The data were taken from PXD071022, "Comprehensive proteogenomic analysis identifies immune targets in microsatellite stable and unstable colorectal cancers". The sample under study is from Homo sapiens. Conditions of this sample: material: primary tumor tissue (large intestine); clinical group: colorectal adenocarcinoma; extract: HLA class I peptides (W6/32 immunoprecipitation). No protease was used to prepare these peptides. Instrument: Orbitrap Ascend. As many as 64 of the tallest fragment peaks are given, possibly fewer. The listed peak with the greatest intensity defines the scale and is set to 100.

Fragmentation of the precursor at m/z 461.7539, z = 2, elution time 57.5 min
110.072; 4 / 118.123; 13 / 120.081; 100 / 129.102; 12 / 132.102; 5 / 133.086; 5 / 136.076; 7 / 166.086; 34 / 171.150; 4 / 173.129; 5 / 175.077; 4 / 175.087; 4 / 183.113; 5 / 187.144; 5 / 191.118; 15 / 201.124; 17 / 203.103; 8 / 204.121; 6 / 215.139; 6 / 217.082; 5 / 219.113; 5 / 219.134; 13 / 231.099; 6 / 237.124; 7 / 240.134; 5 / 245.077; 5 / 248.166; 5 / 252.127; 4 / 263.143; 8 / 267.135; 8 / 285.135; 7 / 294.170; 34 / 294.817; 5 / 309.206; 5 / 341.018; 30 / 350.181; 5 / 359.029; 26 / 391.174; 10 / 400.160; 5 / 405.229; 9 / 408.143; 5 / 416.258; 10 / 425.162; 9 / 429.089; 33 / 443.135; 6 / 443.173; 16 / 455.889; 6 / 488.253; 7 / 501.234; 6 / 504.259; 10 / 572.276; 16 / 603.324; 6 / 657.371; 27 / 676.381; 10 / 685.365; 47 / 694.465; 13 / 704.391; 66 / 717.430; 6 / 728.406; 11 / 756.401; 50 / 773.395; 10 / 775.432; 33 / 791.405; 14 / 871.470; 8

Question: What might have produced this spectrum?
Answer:
- FAERVTSL (confidence 99%)

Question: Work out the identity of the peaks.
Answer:
- 120.081: F immonium
- 132.102: y1
- 191.118: a2
- 201.124: y2-H2O
- 219.113: b2
- 219.134: y2
- 504.259: b4
- 603.324: b5
- 704.391: y6
- 773.395: b7-H2O
- 775.432: y7
- 791.405: b7

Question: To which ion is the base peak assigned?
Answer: The ion at m/z 120.081 is F immonium, corresponding to the immonium ion of phenylalanine.

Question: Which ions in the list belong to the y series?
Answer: y1, y2, y6 and y7.